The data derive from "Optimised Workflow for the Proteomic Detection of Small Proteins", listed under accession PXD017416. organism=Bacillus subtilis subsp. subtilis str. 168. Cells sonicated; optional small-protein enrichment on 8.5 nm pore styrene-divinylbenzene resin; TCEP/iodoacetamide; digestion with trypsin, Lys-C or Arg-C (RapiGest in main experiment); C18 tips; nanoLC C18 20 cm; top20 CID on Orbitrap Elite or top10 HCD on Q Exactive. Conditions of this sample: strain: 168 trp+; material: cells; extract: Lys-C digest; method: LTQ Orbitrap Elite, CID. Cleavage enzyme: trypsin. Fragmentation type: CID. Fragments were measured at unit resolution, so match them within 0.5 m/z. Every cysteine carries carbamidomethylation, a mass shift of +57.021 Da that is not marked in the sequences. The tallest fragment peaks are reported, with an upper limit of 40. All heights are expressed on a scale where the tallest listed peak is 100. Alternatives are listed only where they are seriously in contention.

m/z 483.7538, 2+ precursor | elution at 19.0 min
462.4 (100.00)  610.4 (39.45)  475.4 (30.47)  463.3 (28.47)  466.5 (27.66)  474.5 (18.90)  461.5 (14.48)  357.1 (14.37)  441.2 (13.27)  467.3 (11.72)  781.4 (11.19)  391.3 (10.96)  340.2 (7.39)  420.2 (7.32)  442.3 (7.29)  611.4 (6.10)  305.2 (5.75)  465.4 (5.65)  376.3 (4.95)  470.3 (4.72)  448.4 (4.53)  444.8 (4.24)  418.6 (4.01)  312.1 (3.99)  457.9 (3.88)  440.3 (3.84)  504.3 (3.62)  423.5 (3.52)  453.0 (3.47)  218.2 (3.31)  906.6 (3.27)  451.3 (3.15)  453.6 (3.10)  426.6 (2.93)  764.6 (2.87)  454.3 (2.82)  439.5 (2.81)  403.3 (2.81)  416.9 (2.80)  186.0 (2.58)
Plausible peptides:
  ANK(+43.01)FSASAK, high, 90%
Mods: carbamylation on K3; Chemical formula: C41H67N13O14; Calculated mass: 965.4930 Da; Bond coverage: 7 of 8; Observed mass: 965.493 Da
Peak labels: b2 = 186.0; y2 = 218.2; y3 = 305.2; b3-NH3 = 340.2; b3 = 357.1; y4 = 376.3; y7^2 = 391.3; y8^2 = 448.4; y5 = 463.3; parent-H2O^2 = 474.5; b4 = 504.3; y6 = 610.4; y6+i = 611.4; y7 = 781.4